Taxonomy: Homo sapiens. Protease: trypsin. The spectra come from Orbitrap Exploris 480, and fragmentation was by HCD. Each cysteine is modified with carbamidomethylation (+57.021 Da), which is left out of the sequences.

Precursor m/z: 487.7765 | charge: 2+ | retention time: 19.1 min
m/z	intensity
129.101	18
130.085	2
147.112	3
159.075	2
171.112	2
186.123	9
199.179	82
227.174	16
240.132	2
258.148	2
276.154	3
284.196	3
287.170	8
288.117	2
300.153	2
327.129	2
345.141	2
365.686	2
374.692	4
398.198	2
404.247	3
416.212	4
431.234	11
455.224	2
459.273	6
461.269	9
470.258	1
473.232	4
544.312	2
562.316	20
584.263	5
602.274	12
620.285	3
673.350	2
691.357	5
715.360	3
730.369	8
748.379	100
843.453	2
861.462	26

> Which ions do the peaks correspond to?
748.38 (y7), 199.18 (a2), 861.46 (y8), 562.32 (y5), 129.10 (y1-H2O), 227.17 (b2), 431.23 (y8^2), 186.12 (GK internal), 461.27 (y4), 730.37 (y7-H2O), 287.17 (TGK internal), 691.36 (y6), 416.21 (ETGK internal), 374.69 (y7^2), 404.25 (y3), 147.11 (y1), 284.20 (b3), 276.15 (y2), 171.11 (LG internal), 130.09 (y1-NH3), 673.35 (y6-H2O), 159.08 (TG internal), 288.12 (GET internal), 345.14 (GETG internal), 843.45 (y8-H2O), 300.15 (LGE internal), 365.69 (y7-H2O^2)

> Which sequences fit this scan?
#1 LLGETGKEK 99%